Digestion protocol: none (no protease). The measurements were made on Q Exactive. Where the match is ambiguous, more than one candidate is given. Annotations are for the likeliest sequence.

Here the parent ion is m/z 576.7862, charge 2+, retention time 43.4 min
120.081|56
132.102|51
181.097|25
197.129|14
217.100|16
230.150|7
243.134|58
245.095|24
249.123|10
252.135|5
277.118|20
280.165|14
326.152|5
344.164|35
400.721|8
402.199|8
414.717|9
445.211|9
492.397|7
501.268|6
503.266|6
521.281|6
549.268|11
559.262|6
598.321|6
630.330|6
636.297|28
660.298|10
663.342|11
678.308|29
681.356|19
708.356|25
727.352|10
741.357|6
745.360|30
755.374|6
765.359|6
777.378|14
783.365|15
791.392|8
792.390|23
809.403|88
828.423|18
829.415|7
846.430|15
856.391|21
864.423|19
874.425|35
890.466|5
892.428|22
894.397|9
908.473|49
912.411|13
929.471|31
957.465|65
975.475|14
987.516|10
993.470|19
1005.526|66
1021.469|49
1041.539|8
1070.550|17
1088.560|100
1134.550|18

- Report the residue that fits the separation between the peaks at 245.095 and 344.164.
  The residue mass of valine (V) is 99.068, which matches the gap of 99.069.

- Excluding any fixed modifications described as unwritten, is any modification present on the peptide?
  Yes: oxidation on M1.

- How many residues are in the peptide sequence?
  It contains 10 residues.

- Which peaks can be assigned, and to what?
  132.102	y1
708.356	y6
809.403	y7
908.473	y8
1005.526	y9
503.266	y9++
245.095	b2
344.164	b3
445.211	b4
630.330	b6
745.360	b7
892.428	b8
1021.469	b9
243.134	y2-H2O
791.392	y7-H2O
890.466	y8-H2O
987.516	y9-H2O
181.097	b2-CH4SO
280.165	b3-CH4SO
326.152	b3-H2O
681.356	b7-CH4SO
727.352	b7-H2O
828.423	b8-CH4SO
957.465	b9-CH4SO
217.100	a2
864.423	a8
993.470	a9
197.129	internal-PV
230.150	internal-TK
249.123	internal-FE-CO
277.118	internal-FE
402.199	internal-TKGD
598.321	internal-PVTKGD
120.081	Imm-F

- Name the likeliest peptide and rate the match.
  - M[+15.9949]PVTKGDFEL | high

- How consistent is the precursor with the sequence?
  Calculation gives m/z 576.7839, hence an error of +4.0 ppm.

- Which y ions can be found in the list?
  y1, y6, y7, y8 and y9.

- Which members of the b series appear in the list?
  b2, b3, b4, b6, b7, b8 and b9.